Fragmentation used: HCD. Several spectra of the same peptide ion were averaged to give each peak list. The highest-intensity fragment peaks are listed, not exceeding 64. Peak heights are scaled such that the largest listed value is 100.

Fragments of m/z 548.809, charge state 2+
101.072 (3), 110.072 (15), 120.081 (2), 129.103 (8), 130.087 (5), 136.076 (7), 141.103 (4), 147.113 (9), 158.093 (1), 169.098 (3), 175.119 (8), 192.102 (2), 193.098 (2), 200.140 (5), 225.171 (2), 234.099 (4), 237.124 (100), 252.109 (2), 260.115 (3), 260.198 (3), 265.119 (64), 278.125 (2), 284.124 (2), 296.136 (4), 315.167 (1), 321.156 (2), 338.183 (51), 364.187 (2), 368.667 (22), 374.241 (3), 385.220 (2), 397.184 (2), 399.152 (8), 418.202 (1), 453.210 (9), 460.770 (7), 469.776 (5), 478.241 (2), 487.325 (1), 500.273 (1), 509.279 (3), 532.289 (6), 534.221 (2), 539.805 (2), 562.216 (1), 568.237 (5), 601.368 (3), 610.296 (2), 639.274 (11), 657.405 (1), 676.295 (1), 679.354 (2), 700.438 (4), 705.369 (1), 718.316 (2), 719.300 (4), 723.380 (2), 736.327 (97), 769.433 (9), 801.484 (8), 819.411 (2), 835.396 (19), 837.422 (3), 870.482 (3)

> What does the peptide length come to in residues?
Residue count: 10.

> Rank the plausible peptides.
{"GTHTVNLNIK": "99%"}

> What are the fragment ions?
- 110.07: imm H
- 147.11: y1
- 801.48: y7
- 129.10: y1-H2O
- 460.77: y8-H2O++
- 469.78: y8++
- 130.09: y1-NH3
- 700.44: y6
- 296.14: b3
- 260.20: y2
- 837.42: b8
- 601.37: y5
- 374.24: y3
- 723.38: b7
- 397.18: b4
- 610.30: b6
- 539.81: prec-H2O++
- 478.24: b5-H2O
- 278.13: b3-H2O
- 819.41: b8-H2O
- 705.37: b7-H2O
- 487.33: y4